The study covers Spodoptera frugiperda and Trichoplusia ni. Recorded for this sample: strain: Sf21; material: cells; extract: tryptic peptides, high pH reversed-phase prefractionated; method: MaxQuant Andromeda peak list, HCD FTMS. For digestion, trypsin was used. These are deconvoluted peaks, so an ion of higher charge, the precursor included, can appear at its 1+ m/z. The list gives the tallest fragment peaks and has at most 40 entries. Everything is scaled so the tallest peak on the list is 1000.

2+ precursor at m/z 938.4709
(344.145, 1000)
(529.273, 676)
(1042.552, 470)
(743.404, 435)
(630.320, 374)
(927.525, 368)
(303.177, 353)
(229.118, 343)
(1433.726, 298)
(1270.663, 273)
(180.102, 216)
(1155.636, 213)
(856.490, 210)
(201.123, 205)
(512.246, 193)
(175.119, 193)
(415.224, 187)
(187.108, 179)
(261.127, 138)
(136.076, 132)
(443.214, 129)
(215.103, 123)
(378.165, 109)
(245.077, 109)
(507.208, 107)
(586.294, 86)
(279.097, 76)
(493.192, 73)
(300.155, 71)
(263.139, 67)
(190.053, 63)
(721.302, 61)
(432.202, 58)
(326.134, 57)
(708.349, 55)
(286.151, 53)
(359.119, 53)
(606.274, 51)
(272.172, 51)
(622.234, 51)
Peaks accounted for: 175.119 is y1, 303.177 is y2, 529.273 is y4, 630.320 is y5, 743.404 is y6, 856.490 is y7, 927.525 is y8, 1042.552 is y9, 1155.636 is y10, 1270.663 is y11, 1433.726 is y12, 229.118 is b2, 344.145 is b3, 443.214 is b4, 606.274 is b5, 721.302 is b6, 286.151 is y2-NH3, 512.246 is y4-NH3, 326.134 is b3-H2O, 201.123 is a2, 187.108 is int DV-CO, 215.103 is int DV, 245.077 is int ED, 263.139 is int VY, 279.097 is int YD, 300.155 is int IDA, 378.165 is int DVY, 493.192 is int DVYD, 507.208 is int EDVY, 136.076 is immonium Y
Proposed peptides:
#1 VEDVYDIDAILTPEQR 0.99
PTMs: none
Theoretical neutral mass: 1874.9262 Da
Precursor mass error: +0.6 ppm
Measured neutral mass: 1874.927 Da
Order not shown by the fragments: V1-E2, P13-E14